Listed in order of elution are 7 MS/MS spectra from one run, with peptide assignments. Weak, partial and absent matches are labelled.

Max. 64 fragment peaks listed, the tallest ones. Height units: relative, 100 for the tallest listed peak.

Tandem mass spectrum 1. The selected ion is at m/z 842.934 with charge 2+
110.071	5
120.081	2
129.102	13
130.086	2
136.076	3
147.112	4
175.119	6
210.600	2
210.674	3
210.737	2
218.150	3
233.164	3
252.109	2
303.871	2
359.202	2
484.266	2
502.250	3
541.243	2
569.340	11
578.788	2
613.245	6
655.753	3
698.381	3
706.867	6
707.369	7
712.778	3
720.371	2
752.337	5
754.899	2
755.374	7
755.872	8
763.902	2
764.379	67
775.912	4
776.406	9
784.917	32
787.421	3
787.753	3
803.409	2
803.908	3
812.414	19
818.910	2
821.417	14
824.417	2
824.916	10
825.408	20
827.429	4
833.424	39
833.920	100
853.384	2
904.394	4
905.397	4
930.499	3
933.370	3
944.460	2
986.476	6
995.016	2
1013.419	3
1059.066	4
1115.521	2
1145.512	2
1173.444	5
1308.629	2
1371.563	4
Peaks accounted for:
ion	m/z
y1 +R	175.119
y3 +PS	359.202
y5 +PL	569.340
y6 +E	698.381
y14++	784.917
b9	986.476
b10 +E	1115.521
b14++	755.374
y14-H2O++	775.912
y14-NH3++	776.406
b12-NH3	1308.629
parent-H2O++	833.424
parent-NH3++	833.920
immonium Y	136.076
b14++ isotope	755.872
Rank 1: DSYGGPPRREPLPSR selected as M+1, probability 0.50
Measured neutral mass: 1683.853 Da (M+1 peak)

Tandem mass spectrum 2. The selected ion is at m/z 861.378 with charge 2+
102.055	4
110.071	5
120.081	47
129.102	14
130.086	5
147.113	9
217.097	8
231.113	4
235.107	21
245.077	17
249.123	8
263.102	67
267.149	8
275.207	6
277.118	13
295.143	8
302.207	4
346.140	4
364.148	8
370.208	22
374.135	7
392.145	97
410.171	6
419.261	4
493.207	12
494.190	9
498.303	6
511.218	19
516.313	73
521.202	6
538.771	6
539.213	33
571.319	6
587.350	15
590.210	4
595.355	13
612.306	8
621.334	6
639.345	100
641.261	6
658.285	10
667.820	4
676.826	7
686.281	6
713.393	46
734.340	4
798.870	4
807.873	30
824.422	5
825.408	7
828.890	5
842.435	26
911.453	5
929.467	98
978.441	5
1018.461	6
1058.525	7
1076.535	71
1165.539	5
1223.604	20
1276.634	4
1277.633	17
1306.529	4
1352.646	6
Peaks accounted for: -
Rank 1: no confident match
Measured neutral mass: 1720.741 Da

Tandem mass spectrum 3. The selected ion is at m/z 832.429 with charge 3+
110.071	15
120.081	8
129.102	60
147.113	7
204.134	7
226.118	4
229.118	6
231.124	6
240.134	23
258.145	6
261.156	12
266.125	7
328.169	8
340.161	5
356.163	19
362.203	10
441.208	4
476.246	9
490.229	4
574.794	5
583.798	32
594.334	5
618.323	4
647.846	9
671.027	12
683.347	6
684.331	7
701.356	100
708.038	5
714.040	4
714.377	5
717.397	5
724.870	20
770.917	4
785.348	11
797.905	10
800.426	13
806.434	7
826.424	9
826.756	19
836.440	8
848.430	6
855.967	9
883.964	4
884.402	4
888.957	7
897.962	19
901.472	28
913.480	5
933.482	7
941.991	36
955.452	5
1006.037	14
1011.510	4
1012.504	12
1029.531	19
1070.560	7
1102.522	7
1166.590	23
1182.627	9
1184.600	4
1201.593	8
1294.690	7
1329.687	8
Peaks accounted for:
ion	m/z
y1 +K	147.113
y2 +G	204.134
y3 +G	261.156
y4 +T	362.203
y5 +N	476.246
y7 +PQ	701.356
y8 +V	800.426
y9 +T	901.472
y10 +Q	1029.531
y11 +H	1166.590
y11++	583.798
y12 +K	1294.690
y12++	647.846
y14++ +FV	770.917
y15++ +A	806.434
y16++ +V	855.967
y17++ +D	913.480
y18++ +G	941.991
y19++ +K	1006.037
y20++ +E	1070.560
y20+++	714.040
b3 +C[+39.9949]LV	356.163
b7	785.348
b9 +VA	955.452
b10 +F	1102.522
b11 +V	1201.593
b12 +K	1329.687
b14++ +HQ	797.905
b15++ +T	848.430
b16++ +V	897.962
y1-H2O	129.102
y7-H2O	683.347
y7-NH3	684.331
y10-NH3	1012.504
y11-H2O++	574.794
y18-NH3++	933.482
b13-H2O++	724.870
b16-H2O++	888.957
a3	328.169
parent-H2O+++	826.424
parent-NH3+++	826.756
internal PQ	226.118
internal VE	229.118
internal EK-H2O	240.134
internal EK	258.145
internal HQ	266.125
internal PQN	340.161
internal PQNT	441.208
immonium H	110.071
immonium F	120.081
y20+++ isotope	714.377
Rank 1: C[+39.9949]LVEKGDVAFVKHQTVPQNTGGK, probability 0.70
Measured neutral mass: 2494.265 Da

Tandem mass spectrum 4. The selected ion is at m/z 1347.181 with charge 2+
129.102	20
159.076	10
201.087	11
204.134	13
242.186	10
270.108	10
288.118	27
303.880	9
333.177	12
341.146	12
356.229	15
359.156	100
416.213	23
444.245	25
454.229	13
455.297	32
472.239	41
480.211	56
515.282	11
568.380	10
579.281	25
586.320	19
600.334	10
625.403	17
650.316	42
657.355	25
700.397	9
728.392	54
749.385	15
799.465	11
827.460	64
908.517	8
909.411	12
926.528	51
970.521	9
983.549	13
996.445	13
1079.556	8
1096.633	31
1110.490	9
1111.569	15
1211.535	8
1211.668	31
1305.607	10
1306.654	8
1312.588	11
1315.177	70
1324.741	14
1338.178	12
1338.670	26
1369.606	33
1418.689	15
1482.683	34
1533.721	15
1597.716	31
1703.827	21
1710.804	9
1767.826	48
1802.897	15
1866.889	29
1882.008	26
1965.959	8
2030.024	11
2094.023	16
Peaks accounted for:
ion	m/z
y2 +GK	204.134
y3 +E	333.177
y4 +M[+15.9949]	480.211
y5 +V	579.281
y6 +A	650.316
y7 +V	749.385
y8 +C[+57.0215]	909.411
y9 +S	996.445
y10 +N	1110.490
y11 +T	1211.535
y12 +T	1312.588
y13 +G	1369.606
y14 +L	1482.683
y15 +D	1597.716
y16 +I	1710.804
y17 +G	1767.826
y18 +V	1866.889
y19 +V	1965.959
y21 +GA	2094.023
y22++ +K	1111.569
b2 +AS	159.076
b3 +E	288.118
b4 +A	359.156
b5 +I	472.239
b6 +K	600.334
b7 +G	657.355
b8 +A	728.392
b9 +V	827.460
b10 +V	926.528
b11 +G	983.549
b12 +I	1096.633
b13 +D	1211.668
b14 +L	1324.741
y1-H2O	129.102
y4-CH4SO	416.213
y5-CH4SO	515.282
y6-CH4SO	586.320
y13-CH4SO	1305.607
y14-CH4SO	1418.689
y15-CH4SO	1533.721
y17-CH4SO	1703.827
y18-CH4SO	1802.897
y21-CH4SO	2030.024
y22-CH4SO++	1079.556
b3-H2O	270.108
b4-H2O	341.146
b5-H2O	454.229
b10-H2O	908.517
a5	444.245
a8	700.397
a9	799.465
parent-CH4SO++	1315.177
parent-H2O++	1338.178
parent-NH3++	1338.670
internal EA	201.087
internal IK	242.186
internal KGAV	356.229
Rank 1: ASEAIKGAVVGIDLGTTNSC[+57.0215]VAVM[+15.9949]EGK, probability 0.99
Formula: C112H193N31O41S2; Calculated monoisotopic mass: 2692.3412 Da; Bond coverage: 24 of 26; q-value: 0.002; Measured neutral mass: 2692.347 Da

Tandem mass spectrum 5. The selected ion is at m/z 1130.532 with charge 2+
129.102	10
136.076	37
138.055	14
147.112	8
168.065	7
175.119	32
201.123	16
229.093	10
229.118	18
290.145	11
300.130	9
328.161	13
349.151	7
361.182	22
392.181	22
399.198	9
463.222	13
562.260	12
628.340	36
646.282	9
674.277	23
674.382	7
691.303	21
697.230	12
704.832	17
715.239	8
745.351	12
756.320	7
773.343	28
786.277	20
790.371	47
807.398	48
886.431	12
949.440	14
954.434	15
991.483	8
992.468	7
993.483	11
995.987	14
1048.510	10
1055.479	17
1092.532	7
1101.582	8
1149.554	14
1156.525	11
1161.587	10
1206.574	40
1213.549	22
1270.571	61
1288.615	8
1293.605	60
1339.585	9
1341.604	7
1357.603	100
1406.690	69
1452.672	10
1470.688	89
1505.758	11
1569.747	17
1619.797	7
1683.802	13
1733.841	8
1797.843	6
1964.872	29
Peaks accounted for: -
Rank 1: unidentified
Measured neutral mass: 2259.049 Da

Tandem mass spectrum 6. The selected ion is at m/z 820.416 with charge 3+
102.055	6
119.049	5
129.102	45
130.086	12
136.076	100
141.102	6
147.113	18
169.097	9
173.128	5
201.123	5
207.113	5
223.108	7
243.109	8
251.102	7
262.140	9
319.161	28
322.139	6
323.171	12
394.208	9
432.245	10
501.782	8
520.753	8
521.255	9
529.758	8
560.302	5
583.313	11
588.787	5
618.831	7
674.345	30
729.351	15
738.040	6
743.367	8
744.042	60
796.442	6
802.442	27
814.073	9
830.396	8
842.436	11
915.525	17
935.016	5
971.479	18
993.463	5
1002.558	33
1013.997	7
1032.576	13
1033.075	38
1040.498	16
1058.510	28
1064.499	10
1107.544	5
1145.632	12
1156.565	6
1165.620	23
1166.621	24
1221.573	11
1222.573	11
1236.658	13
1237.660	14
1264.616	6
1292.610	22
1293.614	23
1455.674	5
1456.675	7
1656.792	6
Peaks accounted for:
ion	m/z
y1 +K	147.113
y2 +D	262.140
y3 +G	319.161
y4 +I	432.245
y5 +Q	560.302
y6 +N	674.345
y7 +K	802.442
y8 +L	915.525
y9 +S	1002.558
y9++	501.782
y10 +Y	1165.620
y10++	583.313
y11 +A	1236.658
y11++	618.831
b6	729.351
b7 +L	842.436
b8 +E	971.479
b9 +S	1058.510
b9++	529.758
b10 +Y	1221.573
b11 +A	1292.610
b12 +Y	1455.674
y1-H2O	129.102
y1-NH3	130.086
b9-H2O	1040.498
b9-H2O++	520.753
a2	201.123
a11	1264.616
parent-NH3+++	814.073
internal SY-CO	223.108
internal NQ	243.109
internal SY	251.102
internal SYA	322.139
immonium E	102.055
immonium Y	136.076
b9-H2O++ isotope	521.255
y10 isotope	1166.621
b10 isotope	1222.573
y11 isotope	1237.660
b11 isotope	1293.614
b12 isotope	1456.675
Rank 1: IDTRNELESYAYSLKNQIGDK selected as M+2, probability 0.99
Formula: C106H169N29O38; Calculated monoisotopic mass: 2456.2183 Da; Bond coverage: 15 of 20; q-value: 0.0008; Measured neutral mass: 2458.226 Da (M+2 peak)

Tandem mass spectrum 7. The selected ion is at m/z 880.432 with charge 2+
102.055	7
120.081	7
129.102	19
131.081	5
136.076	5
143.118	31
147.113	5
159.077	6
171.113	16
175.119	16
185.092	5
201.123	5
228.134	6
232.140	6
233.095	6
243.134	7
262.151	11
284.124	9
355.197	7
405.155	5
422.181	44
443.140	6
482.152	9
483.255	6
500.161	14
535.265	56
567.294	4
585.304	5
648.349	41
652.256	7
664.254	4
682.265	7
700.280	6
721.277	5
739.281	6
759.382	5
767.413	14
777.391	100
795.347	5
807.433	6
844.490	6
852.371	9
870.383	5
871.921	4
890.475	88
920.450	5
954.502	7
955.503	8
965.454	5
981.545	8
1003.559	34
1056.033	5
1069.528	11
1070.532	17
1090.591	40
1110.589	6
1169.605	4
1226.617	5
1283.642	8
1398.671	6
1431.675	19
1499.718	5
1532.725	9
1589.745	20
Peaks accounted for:
ion	m/z
y1 +R	175.119
y2 +S	262.151
y3 +C[+57.0215]	422.181
y4 +I	535.265
y5 +I	648.349
y6 +E	777.391
y7 +I	890.475
y8 +L	1003.559
y9 +S	1090.591
y12 +DED[-18.0106]	1431.675
y13 +T	1532.725
y14 +G	1589.745
b2 +GL	171.113
b3 +G	228.134
b9	870.383
y3-NH3	405.155
y6-H2O	759.382
y10-H2O	1169.605
y10-H2O++	585.304
b7-H2O	652.256
b9-H2O	852.371
b10-H2O	965.454
a2	143.118
parent-NH3++	871.921
internal GT-CO	131.081
internal GT	159.077
internal SL	201.123
internal IE	243.134
internal TDED[-18.0106]	443.140
immonium E	102.055
Rank 1: GLGTDED[-18.0106]SLIEIIC[+57.0215]SR, probability 0.65 or GLGTD[-18.0106]EDSLIEIIC[+57.0215]SR, probability 0.20
Measured neutral mass: 1758.849 Da

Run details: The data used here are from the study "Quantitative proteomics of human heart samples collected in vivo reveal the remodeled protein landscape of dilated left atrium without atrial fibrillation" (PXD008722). The sample was sourced from Homo sapiens. Recorded for this sample: material: right atrium biopsy; clinical group: mitral valve regurgitation; fraction: 11. The proteins had been digested by trypsin. The instrument was Q Exactive, and the fragmentation method was HCD.